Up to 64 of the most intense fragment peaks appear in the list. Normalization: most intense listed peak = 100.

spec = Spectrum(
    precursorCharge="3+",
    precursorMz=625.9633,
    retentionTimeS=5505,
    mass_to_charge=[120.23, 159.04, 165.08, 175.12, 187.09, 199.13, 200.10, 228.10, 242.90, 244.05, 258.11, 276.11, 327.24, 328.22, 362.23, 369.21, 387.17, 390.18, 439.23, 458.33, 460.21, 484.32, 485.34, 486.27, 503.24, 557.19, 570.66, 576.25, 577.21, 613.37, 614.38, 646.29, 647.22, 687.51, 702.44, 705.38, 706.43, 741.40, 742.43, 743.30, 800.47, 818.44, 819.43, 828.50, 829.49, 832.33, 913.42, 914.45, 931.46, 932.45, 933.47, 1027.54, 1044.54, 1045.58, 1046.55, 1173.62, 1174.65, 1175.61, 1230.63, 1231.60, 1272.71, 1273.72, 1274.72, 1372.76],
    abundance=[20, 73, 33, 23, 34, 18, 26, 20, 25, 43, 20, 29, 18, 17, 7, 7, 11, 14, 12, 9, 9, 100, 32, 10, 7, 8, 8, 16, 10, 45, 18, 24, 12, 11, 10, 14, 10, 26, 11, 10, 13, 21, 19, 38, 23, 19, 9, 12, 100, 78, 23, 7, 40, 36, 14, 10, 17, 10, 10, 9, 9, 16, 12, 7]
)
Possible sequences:
- DAGMAEAWLCSQEPLVR - very strong
Modifications: none | Formula: C80H126N22O26S2 | Backbone bonds with an ion: 11 of 16 | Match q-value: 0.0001 | Source protein: Spectrin beta chain (Sptbn2, Q68FG2) | Position in protein: 2021-2037 | Organism: Mus musculus | Order not shown by the fragments: D1-A2, M4-A7, L15-V16
Explained peaks: 159.04 imm. W, 175.12 y1, 187.09 b2, 242.90 y4++, 244.05 b3, 362.23 y6-H2O++, 369.21 y3-H2O, 387.17 y3, 484.32 y4, 485.34 y4 13C, 557.19 b6-H2O, 613.37 y5, 614.38 y5 13C, 646.29 b7, 647.22 b7 13C, 741.40 y6, 742.43 y6 13C, 828.50 y7, 829.49 y7 13C, 832.33 b8, 913.42 y8-H2O, 914.45 y8-NH3, 931.46 y8, 1027.54 y9-NH3, 1044.54 y9, 1230.63 y10, 1231.60 y10 13C

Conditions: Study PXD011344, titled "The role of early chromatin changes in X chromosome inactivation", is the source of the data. The sample was obtained from Mus musculus. Experimental condition: strain: TX1072 female embryonic stem cell line or derived clone; material: embryonic stem cell nuclear extract; extract: anti-FLAG immunoprecipitation, on-bead digest. Cleavage enzyme: trypsin. Acquisition details: instrument Orbitrap Fusion, fragmentation HCD. Low-resolution MS/MS; allow 0.5 m/z on fragment masses.